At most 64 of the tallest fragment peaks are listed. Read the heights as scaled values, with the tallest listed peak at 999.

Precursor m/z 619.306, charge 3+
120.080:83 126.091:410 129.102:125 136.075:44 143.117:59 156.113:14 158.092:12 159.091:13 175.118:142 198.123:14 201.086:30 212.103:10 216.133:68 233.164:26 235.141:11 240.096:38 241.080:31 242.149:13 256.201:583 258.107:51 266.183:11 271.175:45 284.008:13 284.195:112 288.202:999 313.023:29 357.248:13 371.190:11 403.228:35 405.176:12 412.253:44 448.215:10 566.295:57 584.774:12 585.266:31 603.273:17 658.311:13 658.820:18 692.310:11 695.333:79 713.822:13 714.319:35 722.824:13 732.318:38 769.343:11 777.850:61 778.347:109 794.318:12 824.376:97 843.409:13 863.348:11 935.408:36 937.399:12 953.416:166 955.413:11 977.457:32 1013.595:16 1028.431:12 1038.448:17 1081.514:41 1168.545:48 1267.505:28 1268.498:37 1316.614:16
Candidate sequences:
- [Acetyl]-KLQEFSKEEEYDIR (very strong)
Modifications: acetylation on the N-terminus; Monoisotopic mass: 1854.9000 Da; Intensity explained: 75%; Residues the ladder does not order: none
Assigned peaks: immonium F 120.080; immonium Y 136.075; a1 143.117; y1-NH3 158.092; y1 175.118; internal SK-H2O 198.123; internal SK 216.133; internal QE-H2O 240.096; internal LQ 242.149; a2 256.201; internal QE 258.107; b2-H2O 266.183; y2-NH3 271.175; b2 284.195; y2 288.202; internal LQE 371.190; y3 403.228; internal QEF 405.176; b3 412.253; y4 566.295; y9++ 584.774; y10++ 658.311; y5 695.333; y11-H2O++ 713.822; y11-NH3++ 714.319; y11++ 722.824; y12-H2O++ 777.850; y12-NH3++ 778.347; y6 824.376; y13++ 843.409; y7-H2O 935.408; y7 953.416; y8 1081.514; y9 1168.545

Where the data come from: The sample comes from Homo sapiens. Protease for the digest: trypsin. Ions fragmented via HCD.